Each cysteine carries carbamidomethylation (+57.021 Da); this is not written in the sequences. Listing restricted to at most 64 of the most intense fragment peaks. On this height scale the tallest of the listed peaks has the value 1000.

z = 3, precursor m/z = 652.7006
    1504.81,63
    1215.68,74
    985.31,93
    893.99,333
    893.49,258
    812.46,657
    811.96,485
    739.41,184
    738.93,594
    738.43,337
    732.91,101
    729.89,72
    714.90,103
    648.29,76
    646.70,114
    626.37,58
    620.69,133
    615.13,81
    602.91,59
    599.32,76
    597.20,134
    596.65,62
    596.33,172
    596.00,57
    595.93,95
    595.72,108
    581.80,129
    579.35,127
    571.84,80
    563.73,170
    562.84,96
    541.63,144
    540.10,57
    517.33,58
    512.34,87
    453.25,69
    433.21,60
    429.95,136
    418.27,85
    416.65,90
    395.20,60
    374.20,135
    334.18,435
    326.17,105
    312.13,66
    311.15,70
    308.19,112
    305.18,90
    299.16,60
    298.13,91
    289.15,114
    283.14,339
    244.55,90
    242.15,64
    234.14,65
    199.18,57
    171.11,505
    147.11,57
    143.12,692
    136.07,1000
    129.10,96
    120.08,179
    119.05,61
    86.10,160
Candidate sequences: {"GLYFGLYDSVKPVVLTGK": "90%"}
PTMs: none
Calculated monoisotopic mass: 1955.0768 Da
Share of listed intensity explained: 58%
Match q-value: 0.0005
Neutral mass: 1955.080 Da
Order taken from the database: G1-L2, G5-Y7, D8-V13, T16-K18
Labelled peaks:
| m/z | ion |
|---|---|
| 136.07 | immonium Y |
| 143.12 | a2 |
| 812.46 | y15^2+ M+1 |
| 738.93 | y14^2+ M+1 |
| 171.11 | b2 |
| 811.96 | y15^2+ |
| 334.18 | b3 |
| 738.43 | y14^2+ |
| 893.99 | y16^2+ M+1 |
| 893.49 | y16^2+ |
| 120.08 | immonium F |
| 86.10 | immonium L/I |
| 646.70 | parent-18^3+ |
| 562.84 | y11-18^2+ |
| 305.18 | y3 |
| 418.27 | y4 |
| 571.84 | y11^2+ |
| 517.33 | y5 |

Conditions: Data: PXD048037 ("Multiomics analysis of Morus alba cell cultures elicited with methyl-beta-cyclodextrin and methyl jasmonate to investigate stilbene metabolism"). Organism(s): Morus alba. Sample details: material: suspension culture cells; extract: total protein, phenol extraction, tryptic digest; treatment: control (unelicited); time: 24 h. The digestion used trypsin. Fragment spectra were generated by CID and measured on 6550 iFunnel Q-TOF LC/MS.